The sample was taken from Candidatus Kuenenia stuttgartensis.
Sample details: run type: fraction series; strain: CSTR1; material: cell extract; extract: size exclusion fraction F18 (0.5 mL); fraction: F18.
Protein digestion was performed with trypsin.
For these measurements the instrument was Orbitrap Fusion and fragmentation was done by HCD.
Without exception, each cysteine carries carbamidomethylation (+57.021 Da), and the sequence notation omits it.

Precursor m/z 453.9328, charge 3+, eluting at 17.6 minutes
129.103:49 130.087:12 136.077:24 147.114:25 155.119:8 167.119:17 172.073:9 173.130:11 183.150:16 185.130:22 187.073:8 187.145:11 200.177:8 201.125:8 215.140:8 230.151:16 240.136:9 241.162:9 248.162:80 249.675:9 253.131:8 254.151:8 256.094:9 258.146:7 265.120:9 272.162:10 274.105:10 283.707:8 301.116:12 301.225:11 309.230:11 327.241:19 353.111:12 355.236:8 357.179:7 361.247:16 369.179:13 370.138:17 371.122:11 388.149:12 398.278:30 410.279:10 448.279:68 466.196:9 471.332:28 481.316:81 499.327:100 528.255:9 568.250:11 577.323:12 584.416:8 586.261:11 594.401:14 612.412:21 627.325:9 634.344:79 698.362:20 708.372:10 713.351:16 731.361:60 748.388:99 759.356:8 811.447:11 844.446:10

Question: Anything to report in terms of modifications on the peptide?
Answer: None.

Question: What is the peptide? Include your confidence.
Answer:
  KVVATINGESITK: 99%

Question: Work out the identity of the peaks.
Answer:
147.114: y1
248.162: y2
361.247: y3
448.279: y4
577.323: y5
634.344: y6
748.388: y7
327.241: b3
398.278: b4
499.327: b5
612.412: b6
129.103: y1-H2O
130.087: y1-NH3
230.151: y2-H2O
731.361: y7-NH3
844.446: y8-NH3
309.230: b3-H2O
155.119: b3-H2O^2+
481.316: b5-H2O
241.162: b5-H2O^2+
594.401: b6-H2O
200.177: a2
471.332: a5
584.416: a6
172.073: internal NG
173.130: internal SI-CO
187.073: internal GE
187.145: internal TI-CO
201.125: internal SI
215.140: internal TI
254.151: internal VAT-H2O
256.094: internal GES-H2O
272.162: internal VAT
274.105: internal GES
301.116: internal NGE
388.149: internal NGES

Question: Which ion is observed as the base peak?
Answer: m/z 499.327 is labelled b5, which refers to the first 5 residues (KVVAT), charge 1+.